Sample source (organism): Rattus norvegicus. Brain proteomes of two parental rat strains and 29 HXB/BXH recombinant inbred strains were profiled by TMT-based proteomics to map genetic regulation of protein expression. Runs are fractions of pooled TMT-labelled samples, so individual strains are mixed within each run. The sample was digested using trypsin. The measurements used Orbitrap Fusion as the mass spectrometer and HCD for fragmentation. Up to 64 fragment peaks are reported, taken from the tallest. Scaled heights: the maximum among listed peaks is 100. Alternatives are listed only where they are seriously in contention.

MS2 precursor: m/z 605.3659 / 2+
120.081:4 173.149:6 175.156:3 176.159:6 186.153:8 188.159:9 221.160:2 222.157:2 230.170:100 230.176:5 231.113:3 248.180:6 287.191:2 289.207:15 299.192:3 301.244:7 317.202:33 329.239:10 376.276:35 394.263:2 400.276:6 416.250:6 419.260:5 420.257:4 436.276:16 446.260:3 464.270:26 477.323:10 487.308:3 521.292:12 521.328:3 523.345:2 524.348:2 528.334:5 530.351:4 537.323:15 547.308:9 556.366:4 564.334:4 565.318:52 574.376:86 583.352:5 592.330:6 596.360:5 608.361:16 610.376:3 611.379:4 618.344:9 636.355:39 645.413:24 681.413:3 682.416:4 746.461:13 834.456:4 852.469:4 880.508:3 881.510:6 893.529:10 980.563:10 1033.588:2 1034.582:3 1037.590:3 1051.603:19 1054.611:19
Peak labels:
* 376.276 = y1 +K[TMT6plex]
* 477.323 = y2 +T
* 574.376 = y3 +P
* 645.413 = y4 +A
* 746.461 = y5 +T
* 893.529 = y6 +F
* 317.202 = b1 +[TMT6plex]-S
* 464.270 = b2 +F
* 565.318 = b3 +T
* 636.355 = b4 +A
* 834.456 = b6 +PT
* 556.366 = y3-H2O
* 446.260 = b2-H2O
* 547.308 = b3-H2O
* 618.344 = b4-H2O
* 289.207 = a1
* 436.276 = a2
* 537.323 = a3
* 608.361 = a4
* 596.360 = precursor-H2O++
* 120.081 = imm. F
* 230.170 = intact tag
Proposed sequence: [TMT6plex]-SFTAPTK[TMT6plex] [confident]
Modifications: a TMT 6/10/11-plex tag on the N-terminus and a TMT 6/10/11-plex tag on K7
Formula: C50[13C]8H94N10[15N]2O15
Intensity explained: 70%
Bonds covered: 6 of 6
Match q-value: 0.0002
From protein: Serine/threonine-protein kinase MRCK alpha (Cdc42bpa, O54874)
Location: 1019-1025
Taxon: Rattus norvegicus
Precursor neutral mass: 1208.717 Da